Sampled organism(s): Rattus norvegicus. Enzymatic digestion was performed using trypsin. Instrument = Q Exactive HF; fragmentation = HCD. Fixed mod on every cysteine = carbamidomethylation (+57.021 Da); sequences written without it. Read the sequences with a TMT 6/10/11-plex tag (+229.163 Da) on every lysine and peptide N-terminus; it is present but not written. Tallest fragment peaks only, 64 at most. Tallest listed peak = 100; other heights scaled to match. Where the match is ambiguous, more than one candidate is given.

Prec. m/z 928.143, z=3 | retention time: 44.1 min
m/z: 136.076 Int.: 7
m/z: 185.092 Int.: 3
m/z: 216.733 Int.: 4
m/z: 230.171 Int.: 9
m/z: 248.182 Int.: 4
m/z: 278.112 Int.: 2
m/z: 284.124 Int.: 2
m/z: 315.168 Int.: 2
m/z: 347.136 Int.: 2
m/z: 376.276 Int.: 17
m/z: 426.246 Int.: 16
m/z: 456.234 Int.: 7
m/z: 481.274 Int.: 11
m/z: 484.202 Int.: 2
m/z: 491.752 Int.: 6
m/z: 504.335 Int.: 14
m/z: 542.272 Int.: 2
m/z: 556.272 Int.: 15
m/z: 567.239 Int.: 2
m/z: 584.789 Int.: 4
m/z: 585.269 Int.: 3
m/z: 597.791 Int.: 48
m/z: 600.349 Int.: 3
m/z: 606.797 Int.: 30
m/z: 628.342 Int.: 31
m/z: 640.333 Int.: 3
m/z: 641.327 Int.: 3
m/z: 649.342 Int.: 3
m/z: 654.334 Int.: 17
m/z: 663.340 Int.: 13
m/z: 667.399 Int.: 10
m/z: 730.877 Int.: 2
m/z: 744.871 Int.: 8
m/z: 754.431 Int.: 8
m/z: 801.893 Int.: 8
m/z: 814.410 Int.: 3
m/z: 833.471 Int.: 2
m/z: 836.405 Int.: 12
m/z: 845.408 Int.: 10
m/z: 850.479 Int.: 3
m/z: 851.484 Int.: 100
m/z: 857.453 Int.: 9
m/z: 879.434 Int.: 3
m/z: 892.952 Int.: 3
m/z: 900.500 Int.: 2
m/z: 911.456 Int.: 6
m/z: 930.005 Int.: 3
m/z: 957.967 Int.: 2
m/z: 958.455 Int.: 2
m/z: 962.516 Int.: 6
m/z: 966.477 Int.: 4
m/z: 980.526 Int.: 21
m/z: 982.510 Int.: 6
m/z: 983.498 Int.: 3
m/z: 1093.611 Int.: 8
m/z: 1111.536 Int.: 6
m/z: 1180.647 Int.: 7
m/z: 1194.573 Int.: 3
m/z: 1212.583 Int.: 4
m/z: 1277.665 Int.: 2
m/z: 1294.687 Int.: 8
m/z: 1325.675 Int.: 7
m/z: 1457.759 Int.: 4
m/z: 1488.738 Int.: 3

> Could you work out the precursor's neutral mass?
2781.407 Da = 3 × (m/z − 1.00728).

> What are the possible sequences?
NHFPGEAETLYNSLEPSYQK - very strong, 99%

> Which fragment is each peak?
| m/z | ion |
|---|---|
| 136.08 | imm(Y) |
| 185.09 | int PS |
| 230.17 | tag ion |
| 278.11 | int YN |
| 284.12 | int PGE |
| 315.17 | int NSL |
| 376.28 | y1 |
| 426.25 | y5²⁺ |
| 456.23 | b6²⁺ |
| 481.27 | b2 |
| 484.20 | int PGEAE |
| 491.75 | b7²⁺ |
| 504.34 | y2 |
| 556.27 | b8²⁺ |
| 597.79 | b9-H2O²⁺ |
| 600.35 | a3 |
| 606.80 | b9²⁺ |
| 628.34 | b3 |
| 654.33 | b10-H2O²⁺ |
| 663.34 | b10²⁺ |
| 667.40 | y3 |
| 744.87 | b11²⁺ |
| 754.43 | y4 |
| 801.89 | b12²⁺ |
| 833.47 | y5-H2O |
| 836.41 | b13-H2O²⁺ |
| 845.41 | b13²⁺ |
| 851.48 | y5 |
| 892.95 | b14-H2O²⁺ |
| 911.46 | b6 |
| 957.97 | b15-NH3²⁺ |
| 962.52 | y6-H2O |
| 966.48 | b15²⁺ |
| 980.53 | y6 |
| 1093.61 | y7 |
| 1111.54 | b8 |
| 1180.65 | y8 |
| 1194.57 | b9-H2O |
| 1212.58 | b9 |
| 1277.67 | y9-NH3 |
| 1294.69 | y9 |
| 1325.68 | b10 |
| 1457.76 | y10 |
| 1488.74 | b11 |